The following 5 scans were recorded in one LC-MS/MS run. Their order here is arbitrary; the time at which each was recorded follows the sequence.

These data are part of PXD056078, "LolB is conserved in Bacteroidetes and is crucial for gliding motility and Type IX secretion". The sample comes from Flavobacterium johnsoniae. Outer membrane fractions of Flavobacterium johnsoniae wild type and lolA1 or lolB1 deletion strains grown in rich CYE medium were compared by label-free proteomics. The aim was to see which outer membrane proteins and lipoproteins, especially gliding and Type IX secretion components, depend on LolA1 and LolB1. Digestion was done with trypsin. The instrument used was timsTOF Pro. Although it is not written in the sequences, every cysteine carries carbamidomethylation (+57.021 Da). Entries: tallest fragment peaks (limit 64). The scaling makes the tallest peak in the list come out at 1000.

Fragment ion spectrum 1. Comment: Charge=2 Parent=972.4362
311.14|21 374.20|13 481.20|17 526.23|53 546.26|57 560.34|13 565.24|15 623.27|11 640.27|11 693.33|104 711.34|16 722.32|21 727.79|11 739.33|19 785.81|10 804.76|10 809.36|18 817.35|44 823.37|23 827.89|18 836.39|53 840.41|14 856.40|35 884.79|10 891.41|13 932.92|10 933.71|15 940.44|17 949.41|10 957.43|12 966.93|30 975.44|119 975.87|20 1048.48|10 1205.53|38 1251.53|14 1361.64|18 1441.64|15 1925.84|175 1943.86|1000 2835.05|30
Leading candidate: YFNTGGVTM(ox)TYFGDGAAR [99%]
Fragment ions:
311.14|21[b(2)+] 374.20|13[?] 481.20|17[?] 526.23|53[b(4)+] 546.26|57[y(6)+] 560.34|13[?] 565.24|15[b(5)-H2O+] 623.27|11[?] 640.27|11[b(6)+] 693.33|104[y(7)+] 711.34|16[a(7)+] 722.32|21[b(7)-NH3+] 727.79|11[?] 739.33|19[b(7)+] 785.81|10[?] 804.76|10[?] 809.36|18[?] 817.35|44[?] 823.37|23[b(8)-NH3+] 827.89|18[?] 836.39|53[?] 840.41|14[?] 856.40|35[y(8)+] 884.79|10[?] 891.41|13[?] 932.92|10[?] 933.71|15[?] 940.44|17[?] 949.41|10[?] 957.43|12[y(9)+] 966.93|30[?] 975.44|119[?] 975.87|20[?] 1048.48|10[?] 1205.53|38[y(11)+] 1251.53|14[b(11)+] 1361.64|18[y(13)+] 1441.64|15[?] 1925.84|175[?] 1943.86|1000[precursor+] 2835.05|30[?]
Elution time: 36.2 minutes

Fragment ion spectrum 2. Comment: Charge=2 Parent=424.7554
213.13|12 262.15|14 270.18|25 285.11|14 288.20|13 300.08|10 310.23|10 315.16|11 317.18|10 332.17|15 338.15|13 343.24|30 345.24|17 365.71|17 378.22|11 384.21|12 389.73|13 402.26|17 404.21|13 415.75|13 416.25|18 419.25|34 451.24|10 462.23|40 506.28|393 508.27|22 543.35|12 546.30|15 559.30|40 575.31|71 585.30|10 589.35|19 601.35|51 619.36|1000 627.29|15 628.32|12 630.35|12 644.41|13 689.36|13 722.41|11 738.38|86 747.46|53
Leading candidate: TKLSMLR [98%]
Fragment ions:
213.13|12[b(2)-NH3+] 262.15|14[?] 270.18|25[?] 285.11|14[?] 288.20|13[?] 300.08|10[?] 310.23|10[?] 315.16|11[?] 317.18|10[?] 332.17|15[?] 338.15|13[?] 343.24|30[b(3)+] 345.24|17[?] 365.71|17[y(6)-NH3++] 378.22|11[?] 384.21|12[?] 389.73|13[?] 402.26|17[?] 404.21|13[?] 415.75|13[precursor-H2O++] 416.25|18[?] 419.25|34[y(3)+] 451.24|10[?] 462.23|40[?] 506.28|393[y(4)+] 508.27|22[?] 543.35|12[?] 546.30|15[?] 559.30|40[?] 575.31|71[?] 585.30|10[?] 589.35|19[?] 601.35|51[y(5)-H2O+] 619.36|1000[y(5)+] 627.29|15[?] 628.32|12[?] 630.35|12[?] 644.41|13[?] 689.36|13[?] 722.41|11[?] 738.38|86[?] 747.46|53[y(6)+]
Elution time: 19.2 minutes

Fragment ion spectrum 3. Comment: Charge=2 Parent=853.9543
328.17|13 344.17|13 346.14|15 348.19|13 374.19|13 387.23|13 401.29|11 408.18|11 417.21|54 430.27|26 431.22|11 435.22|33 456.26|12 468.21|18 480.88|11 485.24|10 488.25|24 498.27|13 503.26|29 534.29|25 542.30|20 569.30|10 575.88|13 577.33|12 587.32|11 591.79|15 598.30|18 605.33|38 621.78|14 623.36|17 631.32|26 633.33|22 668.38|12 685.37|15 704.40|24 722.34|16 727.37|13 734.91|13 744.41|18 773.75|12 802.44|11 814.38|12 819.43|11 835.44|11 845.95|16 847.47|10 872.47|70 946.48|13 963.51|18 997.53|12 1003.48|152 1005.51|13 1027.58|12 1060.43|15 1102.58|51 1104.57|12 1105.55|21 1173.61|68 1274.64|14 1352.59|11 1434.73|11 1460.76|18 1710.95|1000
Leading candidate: VFTSVAVMQLQNQNK [99%]
Fragment ions:
328.17|13[?] 344.17|13[?] 346.14|15[?] 348.19|13[b(3)+] 374.19|13[?] 387.23|13[?] 401.29|11[?] 408.18|11[?] 417.21|54[b(4)-H2O+] 430.27|26[?] 431.22|11[?] 435.22|33[b(4)+] 456.26|12[?] 468.21|18[?] 480.88|11[?] 485.24|10[?] 488.25|24[?] 498.27|13[?] 503.26|29[y(4)+] 534.29|25[b(5)+] 542.30|20[?] 569.30|10[?] 575.88|13[?] 577.33|12[?] 587.32|11[b(6)-H2O+] 591.79|15[?] 598.30|18[?] 605.33|38[b(6)+] 621.78|14[?] 623.36|17[?] 631.32|26[y(5)+] 633.33|22[?] 668.38|12[?] 685.37|15[?] 704.40|24[b(7)+] 722.34|16[?] 727.37|13[y(6)-NH3+] 734.91|13[?] 744.41|18[y(6)+] 773.75|12[?] 802.44|11[?] 814.38|12[?] 819.43|11[?] 835.44|11[b(8)+] 845.95|16[?] 847.47|10[?] 872.47|70[y(7)+] 946.48|13[b(9)-NH3+] 963.51|18[b(9)+] 997.53|12[?] 1003.48|152[y(8)+] 1005.51|13[?] 1027.58|12[?] 1060.43|15[?] 1102.58|51[y(9)+] 1104.57|12[?] 1105.55|21[?] 1173.61|68[y(10)+] 1274.64|14[?] 1352.59|11[?] 1434.73|11[?] 1460.76|18[y(13)+] 1710.95|1000[?]
Elution time: 37.3 minutes

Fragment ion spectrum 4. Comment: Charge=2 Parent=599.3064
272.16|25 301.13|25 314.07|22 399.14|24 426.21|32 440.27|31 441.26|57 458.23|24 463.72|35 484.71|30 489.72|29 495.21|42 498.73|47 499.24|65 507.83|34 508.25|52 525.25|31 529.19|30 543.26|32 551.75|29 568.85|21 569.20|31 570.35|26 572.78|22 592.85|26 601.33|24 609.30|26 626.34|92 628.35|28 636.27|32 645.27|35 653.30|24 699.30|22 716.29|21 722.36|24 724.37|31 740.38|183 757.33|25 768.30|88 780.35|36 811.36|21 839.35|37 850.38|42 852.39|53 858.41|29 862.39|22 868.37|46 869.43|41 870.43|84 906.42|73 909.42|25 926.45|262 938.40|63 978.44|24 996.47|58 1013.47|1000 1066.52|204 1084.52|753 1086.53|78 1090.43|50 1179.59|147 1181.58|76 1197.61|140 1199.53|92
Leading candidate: IASGENWGHVK [99%]
Fragment ions:
272.16|25[b(3)+] 301.13|25[internal NW] 314.07|22[?] 399.14|24[?] 426.21|32[y(7)-H2O++] 440.27|31[y(4)+] 441.26|57[?] 458.23|24[b(5)+] 463.72|35[y(8)++] 484.71|30[?] 489.72|29[?] 495.21|42[internal NWGH] 498.73|47[y(9)-NH3++] 499.24|65[?] 507.83|34[?] 508.25|52[?] 525.25|31[?] 529.19|30[?] 543.26|32[?] 551.75|29[?] 568.85|21[?] 569.20|31[?] 570.35|26[?] 572.78|22[?] 592.85|26[?] 601.33|24[?] 609.30|26[y(5)-NH3+] 626.34|92[y(5)+] 628.35|28[?] 636.27|32[?] 645.27|35[?] 653.30|24[?] 699.30|22[?] 716.29|21[?] 722.36|24[?] 724.37|31[?] 740.38|183[y(6)+] 757.33|25[?] 768.30|88[?] 780.35|36[?] 811.36|21[?] 839.35|37[?] 850.38|42[?] 852.39|53[y(7)-NH3+] 858.41|29[?] 862.39|22[?] 868.37|46[?] 869.43|41[y(7)+] 870.43|84[?] 906.42|73[?] 909.42|25[y(8)-NH3+] 926.45|262[y(8)+] 938.40|63[?] 978.44|24[?] 996.47|58[y(9)-NH3+] 1013.47|1000[y(9)+] 1066.52|204[y(10)-H2O+] 1084.52|753[y(10)+] 1086.53|78[?] 1090.43|50[?] 1179.59|147[?] 1181.58|76[?] 1197.61|140[precursor+] 1199.53|92[?]
Elution time: 17.3 minutes

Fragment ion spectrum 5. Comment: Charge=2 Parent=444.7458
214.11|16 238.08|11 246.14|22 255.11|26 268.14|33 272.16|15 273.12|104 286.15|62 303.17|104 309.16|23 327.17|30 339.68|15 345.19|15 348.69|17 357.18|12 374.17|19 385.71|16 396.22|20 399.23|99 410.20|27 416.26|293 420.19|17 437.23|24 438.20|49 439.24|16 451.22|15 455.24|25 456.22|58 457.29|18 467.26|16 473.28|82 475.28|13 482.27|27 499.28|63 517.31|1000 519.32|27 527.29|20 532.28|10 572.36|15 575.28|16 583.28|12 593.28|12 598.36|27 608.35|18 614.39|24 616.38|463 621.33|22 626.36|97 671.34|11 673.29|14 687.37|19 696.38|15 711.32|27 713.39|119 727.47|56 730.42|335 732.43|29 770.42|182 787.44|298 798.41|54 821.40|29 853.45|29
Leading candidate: TGNVTIGAR [99%]
Fragment ions:
214.11|16[?] 238.08|11[?] 246.14|22[?] 255.11|26[b(3)-H2O+] 268.14|33[?] 272.16|15[internal TIG] 273.12|104[b(3)+] 286.15|62[y(3)-NH3+] 303.17|104[y(3)+] 309.16|23[?] 327.17|30[?] 339.68|15[?] 345.19|15[?] 348.69|17[?] 357.18|12[?] 374.17|19[?] 385.71|16[y(8)-NH3++] 396.22|20[?] 399.23|99[y(4)-NH3+] 410.20|27[?] 416.26|293[y(4)+] 420.19|17[?] 437.23|24[?] 438.20|49[?] 439.24|16[?] 451.22|15[?] 455.24|25[?] 456.22|58[?] 457.29|18[?] 467.26|16[?] 473.28|82[?] 475.28|13[?] 482.27|27[?] 499.28|63[?] 517.31|1000[y(5)+] 519.32|27[?] 527.29|20[?] 532.28|10[?] 572.36|15[?] 575.28|16[?] 583.28|12[?] 593.28|12[?] 598.36|27[?] 608.35|18[?] 614.39|24[?] 616.38|463[y(6)+] 621.33|22[?] 626.36|97[?] 671.34|11[?] 673.29|14[?] 687.37|19[?] 696.38|15[?] 711.32|27[?] 713.39|119[y(7)-NH3+] 727.47|56[?] 730.42|335[y(7)+] 732.43|29[?] 770.42|182[y(8)-NH3+] 787.44|298[y(8)+] 798.41|54[?] 821.40|29[?] 853.45|29[?]
Elution time: 15.0 minutes